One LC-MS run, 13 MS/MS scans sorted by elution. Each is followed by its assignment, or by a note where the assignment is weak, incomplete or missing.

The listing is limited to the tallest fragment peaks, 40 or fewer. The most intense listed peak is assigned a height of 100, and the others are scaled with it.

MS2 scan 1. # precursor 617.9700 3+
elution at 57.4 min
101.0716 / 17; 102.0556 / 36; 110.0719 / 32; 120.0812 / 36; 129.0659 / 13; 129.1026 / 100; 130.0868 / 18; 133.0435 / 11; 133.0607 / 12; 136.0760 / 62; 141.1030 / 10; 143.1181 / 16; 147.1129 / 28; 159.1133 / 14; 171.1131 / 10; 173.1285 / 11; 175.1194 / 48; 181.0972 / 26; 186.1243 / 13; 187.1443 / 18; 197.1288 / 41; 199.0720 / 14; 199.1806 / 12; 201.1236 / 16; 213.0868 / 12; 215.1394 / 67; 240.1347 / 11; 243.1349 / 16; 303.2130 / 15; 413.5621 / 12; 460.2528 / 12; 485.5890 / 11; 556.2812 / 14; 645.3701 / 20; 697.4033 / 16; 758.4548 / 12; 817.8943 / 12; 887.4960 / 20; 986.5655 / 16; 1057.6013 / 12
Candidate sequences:
  LENC[Carbamidomethyl]N[Deamidated]YAVELGKNQAK - 0.50
  LEN[Deamidated]C[Carbamidomethyl]NYAVELGKNQAK - 0.45
Protein's organism: Homo sapiens
Peak identities for the first candidate: 101.0716 (immonium Q), 102.0556 (immonium E), 129.1026 (y1-H2O), 130.0868 (y1-NH3), 133.0435 (immonium C(cam)), 136.0760 (immonium Y), 147.1129 (y1), 201.1236 (y2-NH3), 215.1394 (a2), 243.1349 (b2), 460.2528 (y4), 645.3701 (y6), 758.4548 (y7), 887.4960 (y8), 986.5655 (y9), 1057.6013 (y10)

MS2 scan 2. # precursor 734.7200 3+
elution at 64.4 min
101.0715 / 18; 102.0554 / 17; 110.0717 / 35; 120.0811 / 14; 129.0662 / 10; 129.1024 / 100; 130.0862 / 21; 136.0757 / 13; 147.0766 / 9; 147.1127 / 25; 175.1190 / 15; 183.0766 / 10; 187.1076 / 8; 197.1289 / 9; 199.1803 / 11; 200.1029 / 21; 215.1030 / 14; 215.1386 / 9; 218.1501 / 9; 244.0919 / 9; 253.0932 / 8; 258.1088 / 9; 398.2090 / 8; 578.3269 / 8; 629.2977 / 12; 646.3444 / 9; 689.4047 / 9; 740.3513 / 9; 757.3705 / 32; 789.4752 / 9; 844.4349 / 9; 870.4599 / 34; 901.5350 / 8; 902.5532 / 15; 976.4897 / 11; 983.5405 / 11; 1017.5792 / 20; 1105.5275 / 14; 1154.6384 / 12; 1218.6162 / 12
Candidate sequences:
  KLEEEQIILEDQNC[Carbamidomethyl]KLAK with an M+1 precursor - 0.90
Share of listed intensity explained: 51%; Backbone bonds with an ion: 7 of 17; Protein's organism: Homo sapiens
Peak identities: 101.0715 (immonium Q), 102.0554 (immonium E), 129.1024 (y1-H2O), 130.0862 (y1-NH3), 147.1127 (y1), 218.1501 (y2), 740.3513 (b6-NH3), 757.3705 (b6), 844.4349 (y7-NH3), 870.4599 (b7), 976.4897 (y8), 983.5405 (b8), 1105.5275 (y9), 1218.6162 (y10)

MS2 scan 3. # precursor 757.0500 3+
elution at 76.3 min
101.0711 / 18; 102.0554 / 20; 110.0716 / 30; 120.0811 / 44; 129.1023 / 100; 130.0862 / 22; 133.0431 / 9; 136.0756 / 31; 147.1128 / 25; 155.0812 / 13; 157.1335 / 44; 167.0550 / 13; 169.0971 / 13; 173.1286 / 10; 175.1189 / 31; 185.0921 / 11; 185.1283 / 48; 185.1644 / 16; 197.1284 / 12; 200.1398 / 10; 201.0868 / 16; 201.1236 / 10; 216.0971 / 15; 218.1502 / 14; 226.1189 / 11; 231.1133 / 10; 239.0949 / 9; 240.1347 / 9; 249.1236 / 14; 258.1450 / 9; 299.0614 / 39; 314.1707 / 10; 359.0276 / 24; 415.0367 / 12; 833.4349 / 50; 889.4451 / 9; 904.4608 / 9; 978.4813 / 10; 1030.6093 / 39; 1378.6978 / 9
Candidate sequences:
  IAEFTTN[Deamidated]LTEEEEKSKSLAK - 0.80
  IAEFTTNLTEEEEKSKSLAK with an M+1 precursor - 0.10
Protein's organism: Homo sapiens
Peak identities for the first candidate: 102.0554 (immonium E), 120.0811 (immonium F), 129.1023 (y1-H2O), 130.0862 (y1-NH3), 147.1128 (y1), 157.1335 (a2), 185.1283 (b2), 200.1398 (y2-H2O), 201.1236 (y2-NH3), 218.1502 (y2), 314.1707 (b3), 1378.6978 (y12)

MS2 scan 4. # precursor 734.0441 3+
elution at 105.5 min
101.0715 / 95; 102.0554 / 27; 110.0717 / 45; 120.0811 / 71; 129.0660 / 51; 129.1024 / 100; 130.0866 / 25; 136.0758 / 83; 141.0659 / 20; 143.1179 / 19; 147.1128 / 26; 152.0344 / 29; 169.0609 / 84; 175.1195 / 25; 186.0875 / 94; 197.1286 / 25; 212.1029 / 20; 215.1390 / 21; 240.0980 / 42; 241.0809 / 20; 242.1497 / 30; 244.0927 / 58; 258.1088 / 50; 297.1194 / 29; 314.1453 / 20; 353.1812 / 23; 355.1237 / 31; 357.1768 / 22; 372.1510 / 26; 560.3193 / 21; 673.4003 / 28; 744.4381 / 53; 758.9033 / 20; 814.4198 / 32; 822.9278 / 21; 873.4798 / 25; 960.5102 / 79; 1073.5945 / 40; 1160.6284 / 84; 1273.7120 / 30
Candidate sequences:
  GQQEIQDQLSLSEALQREK - 0.99
Share of listed intensity explained: 71%; Backbone bonds with an ion: 13 of 18; Protein's organism: Homo sapiens
Peak identities: 101.0715 (immonium Q), 102.0554 (immonium E), 129.1024 (y1-H2O), 130.0866 (y1-NH3), 147.1128 (y1), 169.0609 (b2-NH3), 186.0875 (b2), 240.0980 (int QE-H2O), 242.1497 (int IQ), 244.0927 (int QD), 258.1088 (int QE), 297.1194 (b3-NH3), 314.1453 (b3), 357.1768 (int IQD), 372.1510 (int QDQ), 560.3193 (y4), 673.4003 (y5), 744.4381 (y6), 758.9033 (y13++), 814.4198 (y14-NH3++), 822.9278 (y14++), 873.4798 (y7), 960.5102 (y8), 1073.5945 (y9), 1160.6284 (y10), 1273.7120 (y11)

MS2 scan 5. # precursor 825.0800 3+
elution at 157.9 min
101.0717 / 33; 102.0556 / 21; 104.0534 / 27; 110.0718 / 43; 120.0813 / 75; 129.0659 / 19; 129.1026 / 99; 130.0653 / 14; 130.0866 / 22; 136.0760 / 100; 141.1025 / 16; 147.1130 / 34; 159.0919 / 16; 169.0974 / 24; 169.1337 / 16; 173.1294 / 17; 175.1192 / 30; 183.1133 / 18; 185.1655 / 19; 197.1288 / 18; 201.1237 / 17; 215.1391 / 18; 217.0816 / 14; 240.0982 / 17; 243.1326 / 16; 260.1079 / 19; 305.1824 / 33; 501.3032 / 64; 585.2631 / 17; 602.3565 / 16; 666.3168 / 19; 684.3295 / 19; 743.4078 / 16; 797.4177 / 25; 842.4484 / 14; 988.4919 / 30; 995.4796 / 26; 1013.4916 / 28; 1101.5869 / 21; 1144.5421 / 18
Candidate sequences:
  SSVSHSVLSEMQVIEQETPVSAK with an M+1 precursor - 0.85
  none of these - 0.15
Share of listed intensity explained: 64%; Backbone bonds with an ion: 11 of 22; Protein's organism: Homo sapiens
Peak identities: 101.0717 (immonium Q), 102.0556 (immonium E), 104.0534 (immonium M), 110.0718 (immonium H), 129.1026 (y1-H2O), 130.0866 (y1-NH3), 147.1130 (y1), 169.1337 (int PV-CO), 197.1288 (int PV), 201.1237 (y2-NH3), 215.1391 (int IE-CO), 217.0816 (int SE), 243.1326 (int IE), 260.1079 (int MQ), 305.1824 (y3), 501.3032 (y5), 585.2631 (b6), 602.3565 (y6), 666.3168 (b7-H2O), 684.3295 (b7), 797.4177 (b8), 988.4919 (y9), 995.4796 (b10-H2O), 1013.4916 (b10), 1101.5869 (y10), 1144.5421 (b11)

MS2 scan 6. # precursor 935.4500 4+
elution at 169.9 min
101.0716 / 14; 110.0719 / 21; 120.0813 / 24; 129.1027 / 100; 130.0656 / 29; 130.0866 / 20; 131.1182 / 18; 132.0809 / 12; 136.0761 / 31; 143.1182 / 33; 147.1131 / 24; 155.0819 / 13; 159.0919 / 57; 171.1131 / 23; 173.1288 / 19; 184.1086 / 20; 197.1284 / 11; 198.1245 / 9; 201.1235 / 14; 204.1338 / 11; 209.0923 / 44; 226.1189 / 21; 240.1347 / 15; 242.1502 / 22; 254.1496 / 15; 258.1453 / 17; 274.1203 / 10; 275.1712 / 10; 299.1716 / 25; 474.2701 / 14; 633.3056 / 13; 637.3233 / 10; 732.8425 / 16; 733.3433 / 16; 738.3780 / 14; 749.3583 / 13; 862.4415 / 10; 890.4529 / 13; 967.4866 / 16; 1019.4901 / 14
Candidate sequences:
  [Gln->pyro-Glu]-QHRLDGSLETTNEILDSASHDC[Carbamidomethyl]PLVTQTYGAAAGK - 0.90
Share of listed intensity explained: 45%; Backbone bonds with an ion: 11 of 34; Protein's organism: Homo sapiens
Peak identities: 101.0716 (immonium Q), 110.0719 (immonium H), 129.1027 (y1-H2O), 130.0866 (y1-NH3), 136.0761 (immonium Y), 147.1131 (y1), 204.1338 (y2), 258.1453 (y3-NH3), 275.1712 (y3), 474.2701 (y6), 633.3056 (b5), 637.3233 (y7), 732.8425 (b13++), 733.3433 (b13++ isotope), 738.3780 (y8), 890.4529 (b8), 967.4866 (y10), 1019.4901 (b9)

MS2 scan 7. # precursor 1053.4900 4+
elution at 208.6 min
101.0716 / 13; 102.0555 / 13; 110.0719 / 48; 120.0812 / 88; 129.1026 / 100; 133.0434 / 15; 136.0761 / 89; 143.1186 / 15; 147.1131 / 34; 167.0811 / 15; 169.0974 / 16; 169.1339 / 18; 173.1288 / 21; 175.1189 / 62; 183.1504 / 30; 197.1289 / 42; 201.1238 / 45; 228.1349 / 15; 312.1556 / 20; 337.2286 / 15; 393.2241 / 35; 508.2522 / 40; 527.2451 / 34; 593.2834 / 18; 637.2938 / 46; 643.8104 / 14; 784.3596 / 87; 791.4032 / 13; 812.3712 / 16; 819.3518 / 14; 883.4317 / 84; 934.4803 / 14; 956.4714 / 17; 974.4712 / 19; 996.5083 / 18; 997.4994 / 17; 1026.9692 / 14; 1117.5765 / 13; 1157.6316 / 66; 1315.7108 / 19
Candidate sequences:
  EEPPHREVPENETPVDTNLIELDTNDDDIVFEDFAR with an M+1 precursor - 0.45
  none of these - 0.55
Peak identities: 102.0555 (a1), 110.0719 (immonium H), 120.0812 (immonium F), 169.1339 (int VP-CO), 175.1189 (y1), 197.1289 (int VP), 228.1349 (int NL), 312.1556 (int PVD), 393.2241 (y3), 508.2522 (y4), 527.2451 (int PVDTN), 637.2938 (y5), 784.3596 (y6), 812.3712 (b14-H2O++), 883.4317 (y7), 974.4712 (b8), 996.5083 (y8), 1026.9692 (b18-H2O++)

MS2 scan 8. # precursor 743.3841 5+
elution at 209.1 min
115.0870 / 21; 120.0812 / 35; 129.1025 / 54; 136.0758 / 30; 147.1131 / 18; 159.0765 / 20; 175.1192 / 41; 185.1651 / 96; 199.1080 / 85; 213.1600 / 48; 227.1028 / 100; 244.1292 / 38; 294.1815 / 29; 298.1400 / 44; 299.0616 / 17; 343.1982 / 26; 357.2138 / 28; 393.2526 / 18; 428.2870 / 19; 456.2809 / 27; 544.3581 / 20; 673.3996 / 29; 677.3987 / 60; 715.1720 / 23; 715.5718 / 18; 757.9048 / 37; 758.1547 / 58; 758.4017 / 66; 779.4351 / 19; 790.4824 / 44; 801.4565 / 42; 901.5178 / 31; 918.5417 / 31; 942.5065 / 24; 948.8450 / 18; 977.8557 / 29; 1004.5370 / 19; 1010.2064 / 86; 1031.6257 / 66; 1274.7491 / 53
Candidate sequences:
  AAPEASGTPSSDAVSRLEEEMRKLQATVQELQKR - 0.60
  none of these - 0.40
Peak identities: 115.0870 (a2), 175.1192 (y1), 298.1400 (int APE), 544.3581 (y4), 673.3996 (y5), 790.4824 (y13-H2O++), 801.4565 (y6), 948.8450 (y24+++), 977.8557 (y25+++), 1010.2064 (y26+++)

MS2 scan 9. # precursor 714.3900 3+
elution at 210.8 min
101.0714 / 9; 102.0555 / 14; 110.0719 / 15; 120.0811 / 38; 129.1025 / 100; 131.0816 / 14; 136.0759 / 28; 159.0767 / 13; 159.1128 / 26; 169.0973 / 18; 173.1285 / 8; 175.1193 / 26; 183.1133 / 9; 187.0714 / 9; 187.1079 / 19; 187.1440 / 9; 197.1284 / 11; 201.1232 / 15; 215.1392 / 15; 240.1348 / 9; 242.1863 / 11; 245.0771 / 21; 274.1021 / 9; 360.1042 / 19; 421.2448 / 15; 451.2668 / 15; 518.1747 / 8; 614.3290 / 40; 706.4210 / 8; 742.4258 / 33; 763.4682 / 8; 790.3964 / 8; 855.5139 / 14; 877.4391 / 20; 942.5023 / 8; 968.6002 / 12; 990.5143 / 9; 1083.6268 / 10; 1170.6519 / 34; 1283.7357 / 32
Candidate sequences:
  VSADEDLKLSDLLKYYLR - 0.99
Share of listed intensity explained: 64%; Backbone bonds with an ion: 12 of 17; Protein's organism: Homo sapiens
Peak identities: 102.0555 (immonium E), 131.0816 (int SA-CO), 136.0759 (immonium Y), 159.0767 (int SA), 159.1128 (a2), 169.0973 (b2-H2O), 173.1285 (int LS-CO), 175.1193 (y1), 183.1133 (int LS-H2O), 187.0714 (int AD), 187.1079 (b2), 201.1232 (int LS), 240.1348 (b3-H2O), 242.1863 (int LK), 245.0771 (int DE), 274.1021 (int SAD), 360.1042 (int DED), 451.2668 (y3), 614.3290 (y4), 706.4210 (y11++), 742.4258 (y5), 855.5139 (y6), 942.5023 (y15++), 968.6002 (y7), 1083.6268 (y8), 1170.6519 (y9), 1283.7357 (y10)

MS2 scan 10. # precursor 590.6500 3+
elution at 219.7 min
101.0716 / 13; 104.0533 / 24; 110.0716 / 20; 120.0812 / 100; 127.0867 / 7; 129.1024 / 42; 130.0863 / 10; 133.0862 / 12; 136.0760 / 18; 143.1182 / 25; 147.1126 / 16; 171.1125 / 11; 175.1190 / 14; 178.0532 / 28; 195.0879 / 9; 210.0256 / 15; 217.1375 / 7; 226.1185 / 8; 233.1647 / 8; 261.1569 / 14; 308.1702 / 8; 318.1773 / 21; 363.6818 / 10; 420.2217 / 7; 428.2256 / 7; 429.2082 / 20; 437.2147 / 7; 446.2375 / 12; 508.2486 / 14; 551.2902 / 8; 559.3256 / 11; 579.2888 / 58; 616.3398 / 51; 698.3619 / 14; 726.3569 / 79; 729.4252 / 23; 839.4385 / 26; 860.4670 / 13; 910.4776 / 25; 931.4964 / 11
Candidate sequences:
  HGIEAAFLAMLGLQGNK - 0.99
Share of listed intensity explained: 86%; Backbone bonds with an ion: 15 of 16; Protein's organism: Homo sapiens
Peak identities: 101.0716 (immonium Q), 104.0533 (immonium M), 110.0716 (immonium H), 120.0812 (immonium F), 129.1024 (y1-H2O), 130.0863 (y1-NH3), 143.1182 (int GI-CO), 147.1126 (y1), 171.1125 (int GI), 195.0879 (b2), 261.1569 (y2), 308.1702 (b3), 318.1773 (y3), 363.6818 (b7++), 420.2217 (b8++), 428.2256 (y4-H2O), 429.2082 (y4-NH3), 437.2147 (b4), 446.2375 (y4), 508.2486 (b5), 551.2902 (a6), 559.3256 (y5), 579.2888 (b6), 616.3398 (y6), 698.3619 (a7), 726.3569 (b7), 729.4252 (y7), 839.4385 (b8), 860.4670 (y8), 910.4776 (b9), 931.4964 (y9)

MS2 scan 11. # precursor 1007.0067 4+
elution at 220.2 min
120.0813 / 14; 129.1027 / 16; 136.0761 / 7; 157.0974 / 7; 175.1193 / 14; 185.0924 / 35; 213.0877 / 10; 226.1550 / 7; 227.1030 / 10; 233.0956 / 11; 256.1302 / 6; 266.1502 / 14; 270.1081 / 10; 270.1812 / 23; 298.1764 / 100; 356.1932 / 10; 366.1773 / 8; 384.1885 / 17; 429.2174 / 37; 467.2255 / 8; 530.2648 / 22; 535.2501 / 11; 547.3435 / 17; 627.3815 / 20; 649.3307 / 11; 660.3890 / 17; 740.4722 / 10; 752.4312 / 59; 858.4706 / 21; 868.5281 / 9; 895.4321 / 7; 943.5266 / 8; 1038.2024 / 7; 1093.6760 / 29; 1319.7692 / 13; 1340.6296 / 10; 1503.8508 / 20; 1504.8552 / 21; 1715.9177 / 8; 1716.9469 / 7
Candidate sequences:
  [Acetyl]-AALMTPGTGAPPAPGDFSGEGSQGLPDPSPEPKQLPELIR - 0.90
Share of listed intensity explained: 88%; Backbone bonds with an ion: 14 of 39; Protein's organism: Homo sapiens
Peak identities: 120.0813 (immonium F), 157.0974 (a2), 175.1193 (y1), 185.0924 (b2), 213.0877 (int PD), 226.1550 (int PK), 227.1030 (int PE), 233.0956 (int MT), 256.1302 (int TPG), 266.1502 (int APP), 270.1081 (int PGD), 270.1812 (a3), 298.1764 (b3), 384.1885 (int PGTGA), 429.2174 (b4), 530.2648 (b5), 535.2501 (int PPAPGD), 547.3435 (y9++), 627.3815 (y5), 660.3890 (y11++), 740.4722 (y6), 752.4312 (y13++), 858.4706 (y15++), 868.5281 (y7), 895.4321 (b10-H2O), 943.5266 (y17++), 1038.2024 (y30+++), 1093.6760 (y9), 1319.7692 (y11), 1503.8508 (y13), 1504.8552 (y13 isotope)

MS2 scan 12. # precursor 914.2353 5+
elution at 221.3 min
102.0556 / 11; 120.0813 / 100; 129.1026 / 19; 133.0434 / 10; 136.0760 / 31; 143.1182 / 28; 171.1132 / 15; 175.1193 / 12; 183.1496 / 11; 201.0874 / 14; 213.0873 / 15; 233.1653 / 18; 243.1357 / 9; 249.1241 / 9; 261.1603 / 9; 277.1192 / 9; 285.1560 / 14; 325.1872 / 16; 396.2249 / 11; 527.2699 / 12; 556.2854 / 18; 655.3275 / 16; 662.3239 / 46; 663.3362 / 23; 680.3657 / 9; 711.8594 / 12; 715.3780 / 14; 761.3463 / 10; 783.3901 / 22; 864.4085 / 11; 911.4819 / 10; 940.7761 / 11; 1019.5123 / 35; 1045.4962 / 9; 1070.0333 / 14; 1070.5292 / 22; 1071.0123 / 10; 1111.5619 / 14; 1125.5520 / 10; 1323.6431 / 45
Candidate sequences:
  GLNPLNAYSDLAEFLETEC[Carbamidomethyl]YQTPFNKEVPDAEKQQSHQR - 0.90
Share of listed intensity explained: 87%; Backbone bonds with an ion: 14 of 38; Protein's organism: Homo sapiens
Peak identities: 102.0556 (immonium E), 120.0813 (immonium F), 133.0434 (immonium C(cam)), 136.0760 (immonium Y), 143.1182 (a2), 171.1132 (b2), 175.1193 (y1), 201.0874 (int AE), 213.0873 (int PD), 233.1653 (int FL-CO), 243.1357 (int LE), 249.1241 (int EF-CO), 261.1603 (int FL), 277.1192 (int EF), 285.1560 (b3), 325.1872 (int LNP), 396.2249 (int PLNA), 527.2699 (y4), 556.2854 (y9++), 655.3275 (y5), 662.3239 (y11++), 711.8594 (y12++), 715.3780 (int PFNKEV), 783.3901 (y6), 911.4819 (y7), 940.7761 (y23+++), 1019.5123 (y17++), 1045.4962 (b10), 1070.0333 (y18++), 1070.5292 (y18++ isotope), 1111.5619 (y9), 1125.5520 (y19-NH3++), 1323.6431 (y11)

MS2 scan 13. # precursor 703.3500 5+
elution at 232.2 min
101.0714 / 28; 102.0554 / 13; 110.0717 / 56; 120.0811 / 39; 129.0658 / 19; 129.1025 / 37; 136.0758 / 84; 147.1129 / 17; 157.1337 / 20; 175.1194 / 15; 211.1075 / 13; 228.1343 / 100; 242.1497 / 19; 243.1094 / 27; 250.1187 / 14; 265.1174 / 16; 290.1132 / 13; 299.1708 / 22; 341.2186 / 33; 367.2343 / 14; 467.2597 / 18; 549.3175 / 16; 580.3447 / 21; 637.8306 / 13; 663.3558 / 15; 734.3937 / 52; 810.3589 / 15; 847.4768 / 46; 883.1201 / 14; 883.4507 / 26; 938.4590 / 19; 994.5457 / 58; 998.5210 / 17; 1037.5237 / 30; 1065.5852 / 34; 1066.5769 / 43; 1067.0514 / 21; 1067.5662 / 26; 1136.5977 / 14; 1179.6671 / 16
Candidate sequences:
  AGNYEEALQLYQHAVQ[Deamidated]YFLHVVKYEAQGDK - 0.50
  AGNYEEALQLYQHAVQYFLHVVKYEAQGDK with an M+1 precursor - 0.25
  AGNYEEALQ[Deamidated]LYQHAVQYFLHVVKYEAQGDK - 0.10
  AGNYEEALQLYQ[Deamidated]HAVQYFLHVVKYEAQGDK - 0.05
Protein's organism: Homo sapiens
Peak identities for the first candidate: 101.0714 (a2), 102.0554 (immonium E), 110.0717 (immonium H), 120.0811 (immonium F), 129.0658 (b2), 129.1025 (y1-H2O), 136.0758 (immonium Y), 147.1129 (y1), 243.1094 (b3), 810.3589 (y7), 938.4590 (y8), 998.5210 (y17++), 1037.5237 (y9), 1067.0514 (y18++), 1136.5977 (y10)

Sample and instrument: Organism(s): Homo sapiens. Experimental condition: material: peripheral blood mononuclear cells; treatment: inflammatory stimulation; extract: cytoplasmic protein fraction; method: Q Exactive, shotgun LC-MS/MS. Proteins were proteolysed with trypsin. Ion dissociation was performed by HCD.